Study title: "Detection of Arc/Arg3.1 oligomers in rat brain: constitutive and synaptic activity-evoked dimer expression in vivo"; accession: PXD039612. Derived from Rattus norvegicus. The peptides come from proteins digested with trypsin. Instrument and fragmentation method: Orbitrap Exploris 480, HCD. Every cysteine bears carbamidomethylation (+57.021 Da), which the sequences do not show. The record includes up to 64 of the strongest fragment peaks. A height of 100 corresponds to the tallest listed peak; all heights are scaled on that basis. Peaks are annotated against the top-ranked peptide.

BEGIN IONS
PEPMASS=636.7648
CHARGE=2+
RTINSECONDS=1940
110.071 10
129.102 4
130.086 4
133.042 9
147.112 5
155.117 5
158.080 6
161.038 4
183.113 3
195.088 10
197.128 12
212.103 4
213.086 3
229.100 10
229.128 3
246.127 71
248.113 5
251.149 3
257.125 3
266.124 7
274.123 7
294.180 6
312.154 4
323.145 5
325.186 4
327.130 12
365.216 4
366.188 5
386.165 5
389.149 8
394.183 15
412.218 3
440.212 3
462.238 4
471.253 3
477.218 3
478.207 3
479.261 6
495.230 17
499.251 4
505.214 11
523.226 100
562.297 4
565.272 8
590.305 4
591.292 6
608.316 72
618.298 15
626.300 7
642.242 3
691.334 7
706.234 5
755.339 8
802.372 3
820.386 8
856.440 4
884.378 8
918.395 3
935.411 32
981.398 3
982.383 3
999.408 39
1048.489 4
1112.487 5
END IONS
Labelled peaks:
147.112 y1
294.180 y2
365.216 y3
479.261 y4
626.300 y5
755.339 y6
884.378 y7
999.408 y8
1112.487 y9
274.123 b2
389.149 b3
129.102 y1-H2O
130.086 y1-NH3
462.238 y4-NH3
562.297 y5-CH4SO
820.386 y7-CH4SO
935.411 y8-CH4SO
981.398 y8-H2O
982.383 y8-NH3
1048.489 y9-CH4SO
133.042 a1
246.127 a2
Proposed peptide: CLDEEM[Oxidation]NAFK
Conf.: 99%
Next best: none
Modifications: oxidation on M6 | Formula: C52H81N13O20S2 | Calculated mass: 1271.5162 Da | Precursor mass error: -0.9 ppm | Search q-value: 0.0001 | Organism: Rattus norvegicus | Measured neutral mass: 1271.515 Da